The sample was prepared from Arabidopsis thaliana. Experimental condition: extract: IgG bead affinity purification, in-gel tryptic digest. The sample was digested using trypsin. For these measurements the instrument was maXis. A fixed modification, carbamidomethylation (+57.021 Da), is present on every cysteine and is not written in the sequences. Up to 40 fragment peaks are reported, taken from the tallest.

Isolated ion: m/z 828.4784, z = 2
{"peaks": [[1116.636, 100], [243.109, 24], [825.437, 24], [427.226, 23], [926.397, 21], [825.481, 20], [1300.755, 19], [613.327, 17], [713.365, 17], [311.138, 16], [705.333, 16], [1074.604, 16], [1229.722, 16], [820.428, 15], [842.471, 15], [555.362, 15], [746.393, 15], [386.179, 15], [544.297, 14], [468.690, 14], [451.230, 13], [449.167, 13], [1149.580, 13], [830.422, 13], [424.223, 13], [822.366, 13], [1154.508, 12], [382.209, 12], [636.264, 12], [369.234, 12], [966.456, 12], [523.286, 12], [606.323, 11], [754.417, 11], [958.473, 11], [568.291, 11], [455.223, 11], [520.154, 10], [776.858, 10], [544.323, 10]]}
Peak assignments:
ion	m/z
y_10	1116.64
y_11	1229.72
y_12	1300.76
b_3	243.11
b_5	427.23
b_6-NH3	523.29
Putative peptide: NGALALPLAAIEFVTR
Probability: 90%
Modified residues: none
Matched intensity: 29%
Order not fixed by the main ion series: N1-A3, P7-R16